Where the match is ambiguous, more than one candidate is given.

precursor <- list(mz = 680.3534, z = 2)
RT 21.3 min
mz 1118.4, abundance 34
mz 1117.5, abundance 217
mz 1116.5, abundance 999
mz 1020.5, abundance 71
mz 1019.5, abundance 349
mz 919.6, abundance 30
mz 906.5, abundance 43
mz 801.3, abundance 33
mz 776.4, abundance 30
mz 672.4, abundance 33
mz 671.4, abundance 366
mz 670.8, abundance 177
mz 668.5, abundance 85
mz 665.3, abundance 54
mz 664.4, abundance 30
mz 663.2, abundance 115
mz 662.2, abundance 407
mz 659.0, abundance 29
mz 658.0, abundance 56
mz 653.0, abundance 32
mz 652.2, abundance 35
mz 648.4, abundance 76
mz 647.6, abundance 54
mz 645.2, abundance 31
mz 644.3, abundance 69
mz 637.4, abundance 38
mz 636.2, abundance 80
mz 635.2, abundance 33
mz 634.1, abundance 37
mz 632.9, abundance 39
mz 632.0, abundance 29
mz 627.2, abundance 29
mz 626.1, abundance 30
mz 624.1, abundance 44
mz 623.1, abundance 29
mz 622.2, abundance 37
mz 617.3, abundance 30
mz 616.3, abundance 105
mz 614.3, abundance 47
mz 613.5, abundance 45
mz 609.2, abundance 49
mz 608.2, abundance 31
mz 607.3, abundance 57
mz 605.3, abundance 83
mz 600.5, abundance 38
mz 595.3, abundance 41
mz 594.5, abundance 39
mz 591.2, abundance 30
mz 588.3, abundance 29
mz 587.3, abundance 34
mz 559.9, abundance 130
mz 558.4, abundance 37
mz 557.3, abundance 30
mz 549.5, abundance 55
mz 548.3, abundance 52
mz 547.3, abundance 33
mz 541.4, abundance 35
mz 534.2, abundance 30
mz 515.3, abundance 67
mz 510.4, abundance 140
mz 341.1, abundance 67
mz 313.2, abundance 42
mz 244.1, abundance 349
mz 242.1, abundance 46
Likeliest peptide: AAVVPQEHQGVPQ
Est. probability: 99%
Modified residues: none | Theoretical neutral mass: 1358.6943 Da | Mass error: -1.5 ppm | Intensity explained: 52% | Measured neutral mass: 1358.692 Da
What each peak is: 242.1 b(3), 244.1 y(2), 313.2 a(4), 341.1 b(4), 510.4 y(9)++, 548.3 b(6)-H2O, 559.9 y(10)++, 609.2 y(11)++, 665.3 y(6), 671.4 p-H2O++, 776.4 y(7)-H2O, 1019.5 y(9), 1020.5 y(9) isotope, 1116.5 b(11), 1117.5 b(11) isotope

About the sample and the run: Sample details: run type: standard; material: synthetic tryptic peptide pool. Measured on Orbitrap Fusion ETD (CID). Fragments were measured at unit resolution, so match them within 0.5 m/z. The peptides are synthetic standards.